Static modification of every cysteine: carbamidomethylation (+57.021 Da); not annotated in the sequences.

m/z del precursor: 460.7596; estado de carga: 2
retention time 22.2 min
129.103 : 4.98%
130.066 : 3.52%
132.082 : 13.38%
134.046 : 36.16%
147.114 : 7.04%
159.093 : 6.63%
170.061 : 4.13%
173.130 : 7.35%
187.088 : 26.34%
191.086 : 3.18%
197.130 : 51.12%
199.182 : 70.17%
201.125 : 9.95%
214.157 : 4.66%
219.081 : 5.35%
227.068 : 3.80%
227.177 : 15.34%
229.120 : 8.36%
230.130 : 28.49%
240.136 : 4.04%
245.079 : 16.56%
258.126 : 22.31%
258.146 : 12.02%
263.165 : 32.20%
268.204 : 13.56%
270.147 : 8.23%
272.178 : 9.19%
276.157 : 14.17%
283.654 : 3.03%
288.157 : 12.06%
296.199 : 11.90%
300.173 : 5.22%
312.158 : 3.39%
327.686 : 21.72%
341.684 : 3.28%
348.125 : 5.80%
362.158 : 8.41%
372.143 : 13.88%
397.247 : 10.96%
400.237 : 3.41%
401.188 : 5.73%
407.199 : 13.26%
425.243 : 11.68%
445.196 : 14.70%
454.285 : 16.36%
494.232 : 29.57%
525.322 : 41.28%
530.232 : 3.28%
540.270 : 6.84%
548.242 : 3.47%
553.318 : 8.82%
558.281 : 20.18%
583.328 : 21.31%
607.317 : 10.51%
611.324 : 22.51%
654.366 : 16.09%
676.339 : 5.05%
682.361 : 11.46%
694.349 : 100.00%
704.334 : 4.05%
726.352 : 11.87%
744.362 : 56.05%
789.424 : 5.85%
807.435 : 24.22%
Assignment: LLSLSMEK
Conf.: 99%
Elemental formula: C40H73N9O13S | Monoisotopic mass: 919.5049 Da | Intensity explained: 35% | Backbone bonds with an ion: 7 of 7 | Source protein: Uncharacterized protein (KsCSTR_20990, A0A2C9CJQ5) | Position in protein: 5-12 | Taxon: Kuenenia stuttgartiensis | Order not fixed by the main ion series: none
Ions assigned:
y1	147.114
y2	276.157
y3	407.199
y4	494.232
y5	607.317
y6	694.349
y7	807.435
b2	227.177
y1-18	129.103
y2-18	258.146
y6-18	676.339
y7-18	789.424
b3-18	296.199
a2	199.182
internal-SLS-18	270.147
internal-SLS	288.157
internal-SME	348.125

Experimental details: The sample was obtained from Candidatus Kuenenia stuttgartensis. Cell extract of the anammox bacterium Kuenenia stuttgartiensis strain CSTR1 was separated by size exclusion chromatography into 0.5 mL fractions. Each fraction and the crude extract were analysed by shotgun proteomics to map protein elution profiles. Experimental condition: run type: fraction series; strain: CSTR1; material: cell extract; extract: size exclusion fraction F3 (0.5 mL); fraction: F3. The proteins underwent trypsin digestion. How were the spectra acquired? On Orbitrap Fusion, using HCD.